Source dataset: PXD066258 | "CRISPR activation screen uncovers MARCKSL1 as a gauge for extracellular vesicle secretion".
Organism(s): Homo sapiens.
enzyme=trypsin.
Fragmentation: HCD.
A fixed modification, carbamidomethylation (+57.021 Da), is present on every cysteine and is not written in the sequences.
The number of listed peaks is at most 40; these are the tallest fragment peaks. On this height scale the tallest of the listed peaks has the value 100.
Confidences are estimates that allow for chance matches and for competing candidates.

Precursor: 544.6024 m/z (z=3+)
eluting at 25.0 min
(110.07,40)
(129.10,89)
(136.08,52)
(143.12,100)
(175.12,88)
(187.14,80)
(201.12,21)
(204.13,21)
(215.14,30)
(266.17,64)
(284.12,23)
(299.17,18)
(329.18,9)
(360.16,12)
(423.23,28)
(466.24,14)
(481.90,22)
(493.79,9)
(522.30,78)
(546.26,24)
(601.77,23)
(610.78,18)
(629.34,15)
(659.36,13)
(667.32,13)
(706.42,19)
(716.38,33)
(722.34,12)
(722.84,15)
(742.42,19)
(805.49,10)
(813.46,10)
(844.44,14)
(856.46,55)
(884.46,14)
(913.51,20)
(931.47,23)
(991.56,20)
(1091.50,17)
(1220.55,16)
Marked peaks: 175.12 is y1, 423.23 is y3, 522.30 is y4, 659.36 is y5, 716.38 is y6, 844.44 is y7, 931.47 is y8, 466.24 is y8^2, 1091.50 is y9, 546.26 is y9^2, 1220.55 is y10, 610.78 is y10^2, 667.32 is y11^2, 299.17 is b3, 601.77 is y10-H2O^2, 722.34 is y12-H2O^2, 722.84 is y12-NH3^2, 143.12 is a2, 110.07 is immonium H
Rank 1: GIQIECSQGHVFTR, 0.99
Modified residues: only the fixed ones
Molecular formula: C69H110N22O22S
Calculated mass: 1630.7886 Da
Precursor error: -2.0 ppm
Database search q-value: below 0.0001
From protein: Bridge-like lipid transfer protein family member 2 (BLTP2, Q14667)
Protein's organism: Homo sapiens
Order taken from the database: G1-Q3, F12-T13